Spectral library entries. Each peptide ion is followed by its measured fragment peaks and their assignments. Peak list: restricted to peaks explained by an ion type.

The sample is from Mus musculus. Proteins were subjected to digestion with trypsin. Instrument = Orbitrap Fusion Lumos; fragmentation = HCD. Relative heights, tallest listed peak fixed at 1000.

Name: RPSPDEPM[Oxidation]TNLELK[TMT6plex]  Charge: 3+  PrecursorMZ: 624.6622
682.315 : 1000 "b6"
489.360 : 654 "y2"
618.402 : 515 "y3"
553.273 : 479 "b5"
376.276 : 460 "y1"
731.486 : 210 "y4"
654.320 : 191 "a6"
230.170 : 154 "cleaved tag"
600.392 : 139 "y3-H2O"
926.403 : 120 "b8"
254.161 : 109 "b2"
845.528 : 92 "y5"
1077.494 : 82 "b10-CH4SO"
245.095 : 80 "int(PM[Oxidation])"
946.576 : 78 "y6"
862.404 : 76 "b8-CH4SO"
664.305 : 70 "b6-H2O"
1141.493 : 67 "b10"
328.132 : 59 "int(PM[Oxidation]T-H2O)"
341.193 : 53 "b3"
390.188 : 42 "b7++"
929.549 : 38 "y6-NH3"
828.502 : 38 "y5-NH3"
216.098 : 35 "int(TN)"
463.705 : 33 "b8++"
779.369 : 33 "b7"
536.246 : 33 "b5-NH3"
460.186 : 31 "int(PM[Oxidation]TN)"
1009.438 : 28 "b9-H2O"
341.661 : 27 "b6++"
215.139 : 27 "int(LE-CO)"
505.224 : 26 "b9-H2O++"
381.182 : 23 "b7-H2O++"
665.288 : 23 "b6-NH3"
243.133 : 22 "int(LE)"
627.793 : 22 "b11++"
1027.449 : 22 "b9"
535.262 : 21 "b5-H2O"
429.160 : 21 "int(SPDE)"
526.214 : 20 "int(PSPDE)"
346.143 : 19 "int(PM[Oxidation]T)"
1113.497 : 19 "a10"
Estimated confidence: 99%

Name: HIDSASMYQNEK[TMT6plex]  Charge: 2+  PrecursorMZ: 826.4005
223.155 : 1000 "a2"
1401.652 : 538 "y10"
251.150 : 395 "b2"
910.483 : 362 "y5"
619.362 : 302 "y3"
1128.556 : 296 "y7"
376.276 : 258 "y1"
747.421 : 246 "y4"
230.170 : 240 "cleaved tag"
1286.626 : 196 "y9"
348.167 : 194 "b3-H2O"
1041.524 : 166 "y6"
505.319 : 140 "y2"
1514.736 : 137 "y11"
1199.592 : 117 "y8"
1384.625 : 97 "y10-NH3"
366.178 : 92 "b3"
730.394 : 87 "y4-NH3"
593.269 : 80 "b6-H2O"
506.236 : 74 "b5-H2O"
1383.641 : 67 "y10-H2O"
435.199 : 62 "b4-H2O"
611.279 : 60 "b6"
453.210 : 51 "b4"
524.247 : 49 "b5"
729.410 : 45 "y4-H2O"
496.252 : 45 "a5"
742.320 : 41 "b7"
724.309 : 40 "b7-H2O"
905.382 : 40 "b8"
1269.599 : 37 "y9-NH3"
487.308 : 36 "y2-H2O"
602.335 : 35 "y3-NH3"
1111.530 : 30 "y7-NH3"
1110.544 : 25 "y7-H2O"
877.387 : 24 "a8"
1268.615 : 23 "y9-H2O"
893.456 : 22 "y5-NH3"
1033.442 : 21 "b9"
361.136 : 21 "int(DSAS)"
292.129 : 21 "int(YQ)"
817.397 : 21 "precursor-H2O++"
714.324 : 19 "a7"
229.118 : 17 "int(ID)"
1496.718 : 17 "y11-H2O"
1024.500 : 17 "y6-NH3"
136.076 : 17 "Imm-Y"
Estimated confidence: 99%

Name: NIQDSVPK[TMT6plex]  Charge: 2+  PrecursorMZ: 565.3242
473.329 : 1000 "y2"
200.139 : 249 "a2"
376.276 : 105 "y1"
230.170 : 103 "cleaved tag"
659.429 : 94 "y4"
774.456 : 89 "y5"
313.114 : 67 "int(QDS-H2O)"
228.134 : 54 "b2"
902.514 : 52 "y6"
572.397 : 47 "y3"
244.093 : 44 "int(QD)"
331.125 : 32 "int(QDS)"
885.488 : 29 "y6-NH3"
356.193 : 23 "b3"
242.150 : 14 "int(IQ)"
454.194 : 13 "b4-NH3"
756.445 : 12 "y5-H2O"
442.756 : 12 "y6-H2O++"
884.503 : 11 "y6-H2O"
540.242 : 11 "b5-H2O"
339.166 : 11 "b3-NH3"
Estimated confidence: 99%